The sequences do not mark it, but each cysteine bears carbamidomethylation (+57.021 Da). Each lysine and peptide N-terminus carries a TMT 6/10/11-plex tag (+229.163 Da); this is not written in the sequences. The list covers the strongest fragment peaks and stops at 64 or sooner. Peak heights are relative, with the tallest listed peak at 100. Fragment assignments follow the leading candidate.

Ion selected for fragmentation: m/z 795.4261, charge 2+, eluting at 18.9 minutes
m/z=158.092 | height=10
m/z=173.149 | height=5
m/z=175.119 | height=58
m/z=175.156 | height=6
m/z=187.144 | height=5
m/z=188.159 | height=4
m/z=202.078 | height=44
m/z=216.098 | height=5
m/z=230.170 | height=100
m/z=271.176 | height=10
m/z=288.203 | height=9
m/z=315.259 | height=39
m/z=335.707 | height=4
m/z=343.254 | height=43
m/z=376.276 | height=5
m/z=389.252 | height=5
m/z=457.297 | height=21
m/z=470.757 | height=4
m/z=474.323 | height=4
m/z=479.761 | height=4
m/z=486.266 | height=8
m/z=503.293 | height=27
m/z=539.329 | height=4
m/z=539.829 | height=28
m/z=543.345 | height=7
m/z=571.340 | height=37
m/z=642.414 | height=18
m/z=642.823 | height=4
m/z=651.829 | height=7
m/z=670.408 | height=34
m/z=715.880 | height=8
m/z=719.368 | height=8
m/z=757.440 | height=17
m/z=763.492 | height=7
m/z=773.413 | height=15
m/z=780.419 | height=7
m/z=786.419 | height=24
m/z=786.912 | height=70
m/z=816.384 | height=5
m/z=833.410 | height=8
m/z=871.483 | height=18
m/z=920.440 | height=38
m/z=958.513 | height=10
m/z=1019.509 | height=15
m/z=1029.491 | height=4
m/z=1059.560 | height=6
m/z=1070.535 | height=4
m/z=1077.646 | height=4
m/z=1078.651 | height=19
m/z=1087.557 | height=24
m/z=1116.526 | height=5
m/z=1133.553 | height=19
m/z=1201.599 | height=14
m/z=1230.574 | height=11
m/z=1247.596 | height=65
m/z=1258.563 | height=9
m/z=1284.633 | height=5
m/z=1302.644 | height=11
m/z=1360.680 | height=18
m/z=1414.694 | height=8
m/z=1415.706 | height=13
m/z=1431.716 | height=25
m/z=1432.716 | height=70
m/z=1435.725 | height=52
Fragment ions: y(1) at 175.119; y(2) at 288.203; y(3) at 389.252; y(4) at 503.293; y(6) at 719.368; y(7) at 833.410; y(8) at 920.440; y(9) at 1019.509; y(10) at 1133.553; y(11) at 1247.596; b(1) at 343.254; b(2) at 457.297; b(3) at 571.340; b(4) at 670.408; b(5) at 757.440; b(6) at 871.483; b(7) at 958.513; b(8) at 1087.557; b(9) at 1201.599; b(10) at 1302.644; y(1)-NH3 at 158.092; y(2)-NH3 at 271.176; y(4)-NH3 at 486.266; y(7)-NH3 at 816.384; y(10)-NH3 at 1116.526; y(11)-NH3 at 1230.574; b(8)-NH3 at 1070.535; b(10)-H2O at 1284.633; a(1) at 315.259; a(3) at 543.345; a(4) at 642.414; a(8) at 1059.560; p-H2O^2+ at 786.419; p-NH3^2+ at 786.912; int NT at 216.098; cleaved tag at 230.170
Proposed peptide: INNVSNSENTLR
Confidence: high
Could also be: none found
Monoisotopic mass: 1588.8372 Da
Explained intensity: 67%
Peptide ends: one end was not made by the enzyme
Order taken from the database: none

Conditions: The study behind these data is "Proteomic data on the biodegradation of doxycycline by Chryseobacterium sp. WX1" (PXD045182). The material is from Chryseobacterium sp. P567. Sample details: strain: WX1; material: cells; time: 24 h; medium: doxycycline degradation medium. Digested with trypsin. The measurements used Orbitrap Exploris 480 as the mass spectrometer and HCD for fragmentation.